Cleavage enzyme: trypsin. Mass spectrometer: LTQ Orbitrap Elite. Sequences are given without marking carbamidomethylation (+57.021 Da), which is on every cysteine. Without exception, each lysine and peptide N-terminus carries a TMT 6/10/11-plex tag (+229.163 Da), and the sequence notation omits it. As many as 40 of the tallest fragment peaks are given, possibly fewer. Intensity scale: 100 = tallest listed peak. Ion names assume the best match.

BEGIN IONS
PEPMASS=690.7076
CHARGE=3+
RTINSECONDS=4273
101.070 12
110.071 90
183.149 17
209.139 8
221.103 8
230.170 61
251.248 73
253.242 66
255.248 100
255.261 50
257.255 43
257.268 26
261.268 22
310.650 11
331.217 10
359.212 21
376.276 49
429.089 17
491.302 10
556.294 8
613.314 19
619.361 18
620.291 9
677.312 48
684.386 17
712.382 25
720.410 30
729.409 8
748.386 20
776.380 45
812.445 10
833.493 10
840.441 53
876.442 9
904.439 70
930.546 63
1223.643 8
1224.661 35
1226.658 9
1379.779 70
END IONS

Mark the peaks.
101.070 -> immonium Q, 110.071 -> immonium H, 230.170 -> cleaved tag, 376.276 -> y1, 491.302 -> y2, 556.294 -> b3-CH4SO, 613.314 -> b4-CH4SO, 619.361 -> y3, 620.291 -> b3, 677.312 -> b4, 712.382 -> b5-CH4SO, 720.410 -> y4, 748.386 -> a5, 776.380 -> b5, 833.493 -> y5, 840.441 -> b6-CH4SO, 876.442 -> a6, 904.439 -> b6, 930.546 -> y6

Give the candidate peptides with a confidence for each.
NM[+15.9949]EGVQHVPLTQDK
Estimated probability: 99%

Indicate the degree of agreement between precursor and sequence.
The calculated m/z comes out at 690.7066, for an error of +1.4 ppm.